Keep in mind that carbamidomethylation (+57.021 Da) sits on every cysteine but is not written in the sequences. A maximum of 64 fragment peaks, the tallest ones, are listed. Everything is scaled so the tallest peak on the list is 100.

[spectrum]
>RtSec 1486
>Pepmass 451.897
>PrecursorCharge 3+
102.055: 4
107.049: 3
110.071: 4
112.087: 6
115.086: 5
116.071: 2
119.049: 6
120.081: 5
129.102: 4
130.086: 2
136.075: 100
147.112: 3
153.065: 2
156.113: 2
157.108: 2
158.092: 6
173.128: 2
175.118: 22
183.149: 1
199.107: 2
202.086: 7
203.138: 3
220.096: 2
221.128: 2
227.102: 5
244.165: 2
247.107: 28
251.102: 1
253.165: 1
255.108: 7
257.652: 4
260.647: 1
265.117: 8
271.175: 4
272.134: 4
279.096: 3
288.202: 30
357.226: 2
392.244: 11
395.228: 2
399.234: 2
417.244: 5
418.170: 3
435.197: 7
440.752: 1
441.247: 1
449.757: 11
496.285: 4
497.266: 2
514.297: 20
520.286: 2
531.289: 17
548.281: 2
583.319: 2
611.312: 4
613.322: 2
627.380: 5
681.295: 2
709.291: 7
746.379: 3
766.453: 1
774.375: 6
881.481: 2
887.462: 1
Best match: EYYDRLPELR
Reliability: likely
Could also be: EYYDRIPELR (long shot)
The I/L forms fit the peaks equally well.
Ions assigned (first sequence):
  102.055 a1
  112.087 imm(R-17)
  136.075 imm(Y)
  157.108 y1-18
  158.092 y1-17
  175.118 y1
  199.107 int. PE-28
  227.102 int. PE
  251.102 int. YD-28
  257.652 y4(2+)
  265.117 a2
  271.175 y2-17
  272.134 int. DR
  279.096 int. YD
  288.202 y2
  392.244 y6(2+)
  399.234 y3-18
  417.244 y3
  435.197 int. YDR
  440.752 y7-18(2+)
  441.247 y7-17(2+)
  449.757 y7(2+)
  496.285 y4-18
  497.266 y4-17
  514.297 y4
  531.289 y8(2+)
  548.281 int. YDRL
  627.380 y5
  709.291 b5-18
  766.453 y6-17
  881.481 y7-17

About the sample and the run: Organism of origin: Equus caballus. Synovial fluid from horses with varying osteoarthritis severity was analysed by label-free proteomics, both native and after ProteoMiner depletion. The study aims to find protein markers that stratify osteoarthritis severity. Sample details: material: synovial fluid; extract: ProteoMiner depleted. Proteolytic enzyme: trypsin. The experiment used Q Exactive as its mass spectrometer.